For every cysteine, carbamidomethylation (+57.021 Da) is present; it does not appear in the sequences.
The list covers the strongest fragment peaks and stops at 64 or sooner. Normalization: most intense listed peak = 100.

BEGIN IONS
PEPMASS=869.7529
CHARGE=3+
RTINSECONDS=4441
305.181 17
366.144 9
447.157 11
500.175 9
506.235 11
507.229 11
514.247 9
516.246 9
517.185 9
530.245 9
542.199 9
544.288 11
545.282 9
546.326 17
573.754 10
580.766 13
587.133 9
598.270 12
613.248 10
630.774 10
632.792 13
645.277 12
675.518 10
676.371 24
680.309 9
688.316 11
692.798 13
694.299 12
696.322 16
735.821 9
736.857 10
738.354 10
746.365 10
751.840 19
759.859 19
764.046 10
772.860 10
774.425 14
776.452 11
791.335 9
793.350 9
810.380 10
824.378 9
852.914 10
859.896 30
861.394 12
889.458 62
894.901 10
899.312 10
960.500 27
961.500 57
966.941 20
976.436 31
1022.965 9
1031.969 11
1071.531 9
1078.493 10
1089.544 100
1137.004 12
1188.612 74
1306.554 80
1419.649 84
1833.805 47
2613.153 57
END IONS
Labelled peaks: 1089.544: y(10)+ | 1419.649: b(13)+ | 1306.554: b(12)+ | 1188.612: y(11)+ | 889.458: y(8)+ | 1833.805: b(17)+ | 976.436: b(9)+ | 859.896: b(16)++ | 960.500: y(9)+ | 966.941: b(18)++ | 759.859: b(14)++ | 305.181: y(3)+ | 546.326: y(5)+ | 774.425: y(7)+ | 861.394: b(8)+ | 645.277: b(12)-NH3++ | 824.378: b(15)++ | 1022.965: b(19)-NH3++ | 1071.531: y(10)-H2O+ | 530.245: b(10)-H2O++ | 545.282: y(10)++
Putative IDs: {"DKFDNGLADTNDLVEADVEQLSAK": "90%"}
Modifications: none
Calculated mass: 2606.2348 Da
Precursor error: +0.8 ppm
Intensity explained: 55%
Backbone bonds with an ion: 11 of 23
Source protein: Outer membrane protein TolC (SAMN05444388_102476, A0A1M5JCZ8)
Residues: 383-406

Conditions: The sample under study is from Flavobacterium johnsoniae. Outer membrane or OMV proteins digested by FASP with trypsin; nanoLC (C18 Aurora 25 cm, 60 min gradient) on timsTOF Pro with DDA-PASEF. The sample: medium: CYE medium. Proteins were digested with trypsin. The experiment used timsTOF Pro as its mass spectrometer.